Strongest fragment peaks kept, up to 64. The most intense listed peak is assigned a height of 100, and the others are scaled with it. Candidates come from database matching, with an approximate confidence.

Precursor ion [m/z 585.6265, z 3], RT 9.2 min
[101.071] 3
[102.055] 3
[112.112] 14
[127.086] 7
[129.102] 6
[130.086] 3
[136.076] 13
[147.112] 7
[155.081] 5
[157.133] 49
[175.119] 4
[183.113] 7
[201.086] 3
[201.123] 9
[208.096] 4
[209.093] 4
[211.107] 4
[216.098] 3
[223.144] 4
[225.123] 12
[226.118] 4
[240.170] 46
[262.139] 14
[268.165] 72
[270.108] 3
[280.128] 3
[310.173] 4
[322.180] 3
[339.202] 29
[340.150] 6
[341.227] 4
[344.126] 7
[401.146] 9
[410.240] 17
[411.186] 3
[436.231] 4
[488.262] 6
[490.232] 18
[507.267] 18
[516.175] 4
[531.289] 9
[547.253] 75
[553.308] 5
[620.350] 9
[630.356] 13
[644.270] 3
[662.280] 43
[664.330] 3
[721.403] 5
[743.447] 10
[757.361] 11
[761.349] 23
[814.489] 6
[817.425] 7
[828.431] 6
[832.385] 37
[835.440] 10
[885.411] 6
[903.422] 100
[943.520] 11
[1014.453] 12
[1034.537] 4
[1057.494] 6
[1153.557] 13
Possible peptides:
1. ALRPDM[Oxidation]GYNTLANFR (prob. 99%)
Elemental formula: C76H119N23O23S | Calculated mass: 1753.8570 Da | Error: +0.4 ppm | Explained intensity: 18% | Bonds covered: 9 of 14 | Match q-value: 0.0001 | Measured neutral mass: 1753.858 Da
Peak annotations:
136.076,Imm-Y
157.133,a2
175.119,y1
341.227,b3
436.231,y3
490.232,y4-17
507.267,y4
553.308,b5
620.350,y5
721.403,y6
757.361,b7
817.425,y7-18
835.440,y7

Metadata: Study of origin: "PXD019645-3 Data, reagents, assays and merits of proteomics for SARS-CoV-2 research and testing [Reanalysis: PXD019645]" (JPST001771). Cell lysates digested, peptides fractionated into many fractions (possibly stable isotope labelled), analysed by LC-MS/MS on an Orbitrap Fusion Lumos; reanalysed with MaxQuant. Sample details: material: cells. Protease used: trypsin. Measured on Orbitrap Fusion Lumos.